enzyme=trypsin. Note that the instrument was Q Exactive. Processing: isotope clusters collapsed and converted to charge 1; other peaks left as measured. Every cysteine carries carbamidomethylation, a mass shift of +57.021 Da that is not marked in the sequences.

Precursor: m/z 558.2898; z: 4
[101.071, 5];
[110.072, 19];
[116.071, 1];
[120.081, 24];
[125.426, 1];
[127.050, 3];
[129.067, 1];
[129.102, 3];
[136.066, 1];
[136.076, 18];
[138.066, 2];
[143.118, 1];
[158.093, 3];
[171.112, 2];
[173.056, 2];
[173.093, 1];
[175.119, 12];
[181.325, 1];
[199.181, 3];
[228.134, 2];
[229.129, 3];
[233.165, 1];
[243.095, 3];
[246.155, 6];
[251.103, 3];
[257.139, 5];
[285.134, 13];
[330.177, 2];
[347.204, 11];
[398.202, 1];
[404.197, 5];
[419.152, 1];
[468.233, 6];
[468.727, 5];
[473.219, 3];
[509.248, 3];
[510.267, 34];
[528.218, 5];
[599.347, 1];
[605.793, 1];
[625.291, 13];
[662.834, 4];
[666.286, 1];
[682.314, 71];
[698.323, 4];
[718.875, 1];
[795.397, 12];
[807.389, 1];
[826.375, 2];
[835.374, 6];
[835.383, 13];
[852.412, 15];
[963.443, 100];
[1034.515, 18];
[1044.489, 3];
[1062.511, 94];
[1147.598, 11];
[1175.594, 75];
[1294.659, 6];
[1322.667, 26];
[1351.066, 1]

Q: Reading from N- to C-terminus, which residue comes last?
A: Residue: arginine (R).

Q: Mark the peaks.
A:
175.119	y1
246.155	y2
347.204	y3
510.267	y4
625.291	y5
682.314	y6
795.397	y7
398.202	y7²⁺
285.134	b2
528.218	b4
698.323	b6
835.383	b7
963.443	b8
1062.511	b9
1175.594	b10
1322.667	b11
158.093	y1-NH3
229.129	y2-NH3
330.177	y3-NH3
473.219	b8-H2O²⁺
1044.489	b9-H2O
257.139	a2
807.389	a7
1034.515	a9
1147.598	a10
1294.659	a11
143.118	int(LG-CO)
171.112	int(LG)
173.056	int(GD)
173.093	int(TA)
228.134	int(QV)
101.071	immonium Q
110.072	immonium H
120.081	immonium F
136.076	immonium Y

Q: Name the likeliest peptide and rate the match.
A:
1. HFQDLGHQVLFLIGDYTAR (99%)